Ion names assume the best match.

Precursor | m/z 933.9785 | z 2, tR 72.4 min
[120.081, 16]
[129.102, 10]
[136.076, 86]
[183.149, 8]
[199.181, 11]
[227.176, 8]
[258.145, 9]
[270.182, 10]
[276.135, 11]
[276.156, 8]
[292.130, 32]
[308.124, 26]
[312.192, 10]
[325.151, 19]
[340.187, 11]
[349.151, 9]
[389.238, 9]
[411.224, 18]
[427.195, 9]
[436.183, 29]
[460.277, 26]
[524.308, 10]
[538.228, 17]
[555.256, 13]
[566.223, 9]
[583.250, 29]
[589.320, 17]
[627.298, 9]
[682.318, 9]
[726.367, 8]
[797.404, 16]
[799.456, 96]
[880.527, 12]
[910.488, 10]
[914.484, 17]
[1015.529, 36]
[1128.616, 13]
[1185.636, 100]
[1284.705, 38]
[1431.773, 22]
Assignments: 120.081 [imm. F] | 129.102 [y1-18] | 136.076 [imm. Y] | 258.145 [y2-18] | 270.182 [internal VGL] | 276.135 [internal QF] | 276.156 [y2] | 292.130 [internal YQ] | 308.124 [b3] | 340.187 [internal PLE] | 349.151 [internal GYQ] | 389.238 [y3] | 411.224 [internal PLEA] | 436.183 [b4] | 460.277 [y4] | 524.308 [internal PLEAI] | 555.256 [a5] | 566.223 [b5-17] | 583.250 [b5] | 589.320 [y5] | 682.318 [b6] | 799.456 [y7] | 914.484 [y8] | 1015.529 [y9] | 1128.616 [y10] | 1185.636 [y11] | 1284.705 [y12] | 1431.773 [y13]
Peptide: SGYQFVGLTDPLEAIEK
Probability: 99%
Calculated mass: 1865.9411 Da
Mass error: +0.7 ppm
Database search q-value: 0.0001
Organism: Dehalobacter restrictus
Order not shown by the fragments: S1-Y3, P11-L12, E16-K17

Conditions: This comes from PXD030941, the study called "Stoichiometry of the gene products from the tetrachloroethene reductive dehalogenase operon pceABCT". Species: Dehalobacter restrictus. Enzyme used for proteolysis: trypsin. The fragmentation method was HCD, and the measurements were made on Orbitrap Exploris 480.